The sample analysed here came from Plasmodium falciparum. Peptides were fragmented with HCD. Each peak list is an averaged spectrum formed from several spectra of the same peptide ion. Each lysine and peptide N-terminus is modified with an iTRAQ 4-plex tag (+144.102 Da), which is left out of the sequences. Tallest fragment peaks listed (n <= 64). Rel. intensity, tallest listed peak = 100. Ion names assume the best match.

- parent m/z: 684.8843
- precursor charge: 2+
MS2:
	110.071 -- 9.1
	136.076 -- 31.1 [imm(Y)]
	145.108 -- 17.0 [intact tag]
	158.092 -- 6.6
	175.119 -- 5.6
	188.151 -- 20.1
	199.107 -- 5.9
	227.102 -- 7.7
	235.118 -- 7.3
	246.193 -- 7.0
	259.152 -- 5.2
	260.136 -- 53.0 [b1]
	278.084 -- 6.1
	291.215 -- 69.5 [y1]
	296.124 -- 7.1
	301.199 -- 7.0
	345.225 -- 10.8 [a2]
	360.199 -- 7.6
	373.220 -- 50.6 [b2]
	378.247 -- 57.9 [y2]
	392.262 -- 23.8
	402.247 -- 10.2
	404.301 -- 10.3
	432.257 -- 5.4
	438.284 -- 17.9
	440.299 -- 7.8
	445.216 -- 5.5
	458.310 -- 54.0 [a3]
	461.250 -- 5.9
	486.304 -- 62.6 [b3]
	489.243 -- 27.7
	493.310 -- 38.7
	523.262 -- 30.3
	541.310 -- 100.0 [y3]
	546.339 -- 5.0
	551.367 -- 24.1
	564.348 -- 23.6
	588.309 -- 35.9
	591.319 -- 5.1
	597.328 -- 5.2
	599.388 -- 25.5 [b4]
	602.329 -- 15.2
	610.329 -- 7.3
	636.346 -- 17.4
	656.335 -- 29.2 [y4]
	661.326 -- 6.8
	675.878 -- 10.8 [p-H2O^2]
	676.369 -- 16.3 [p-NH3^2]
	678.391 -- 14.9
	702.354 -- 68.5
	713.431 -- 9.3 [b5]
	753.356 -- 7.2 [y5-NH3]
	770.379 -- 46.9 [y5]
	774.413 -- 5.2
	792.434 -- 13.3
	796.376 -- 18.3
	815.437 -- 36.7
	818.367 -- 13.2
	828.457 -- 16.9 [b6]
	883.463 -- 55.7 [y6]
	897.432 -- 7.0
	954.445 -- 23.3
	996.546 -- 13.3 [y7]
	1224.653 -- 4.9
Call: DLILNDYSK
ID confidence: 0.99
Modifications: only the fixed ones | Elemental formula: C56[13C]6H101N13[15N]2O19 | Bonds covered: 8 of 8 | Order not shown by the fragments: none